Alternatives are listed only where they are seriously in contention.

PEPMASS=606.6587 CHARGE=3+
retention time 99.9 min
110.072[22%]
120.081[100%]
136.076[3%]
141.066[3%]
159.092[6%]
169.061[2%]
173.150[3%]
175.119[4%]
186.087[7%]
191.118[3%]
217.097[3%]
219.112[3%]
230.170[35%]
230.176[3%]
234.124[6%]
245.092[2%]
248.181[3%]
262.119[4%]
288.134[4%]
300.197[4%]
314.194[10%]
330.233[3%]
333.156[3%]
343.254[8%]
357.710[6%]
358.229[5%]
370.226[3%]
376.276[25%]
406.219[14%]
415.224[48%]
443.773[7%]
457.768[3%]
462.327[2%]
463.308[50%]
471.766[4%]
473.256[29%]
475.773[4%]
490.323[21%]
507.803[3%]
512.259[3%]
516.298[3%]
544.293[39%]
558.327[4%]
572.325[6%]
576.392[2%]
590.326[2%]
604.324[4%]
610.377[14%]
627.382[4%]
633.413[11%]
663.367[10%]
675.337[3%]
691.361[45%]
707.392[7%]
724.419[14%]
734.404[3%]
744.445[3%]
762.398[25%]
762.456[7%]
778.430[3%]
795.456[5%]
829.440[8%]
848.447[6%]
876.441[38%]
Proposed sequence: (tmt)-QDAFANFANFSK(tmt) [99%]
Modified residues: a TMT 6/10/11-plex tag on the N-terminus and a TMT 6/10/11-plex tag on K12 | Theoretical neutral mass: 1816.9514 Da | Explained intensity: 66% | Bond coverage: 11 of 11 | Protein's organism: Homo sapiens | Neutral mass: 1816.954 Da
Ion assignments: 376.28 [y1] | 463.31 [y2] | 610.38 [y3] | 724.42 [y4] | 795.46 [y5] | 471.77 [y6^2] | 358.23 [b1] | 473.26 [b2] | 544.29 [b3] | 691.36 [b4] | 762.40 [b5] | 876.44 [b6] | 707.39 [y4-17] | 778.43 [y5-17] | 330.23 [a1] | 516.30 [a3] | 663.37 [a4] | 734.40 [a5] | 848.45 [a6] | 186.09 [internal AN] | 191.12 [internal AF-28] | 219.11 [internal AF] | 234.12 [internal NF-28] | 262.12 [internal NF] | 333.16 [internal FAN] | 120.08 [Imm-F] | 230.17 [intact tag]

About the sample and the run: The sample was prepared from Homo sapiens. Experimental condition: run type: fraction series; material: cells; fraction: 6. The proteins were cleaved with trypsin. Instrument: Q Exactive HF, HCD.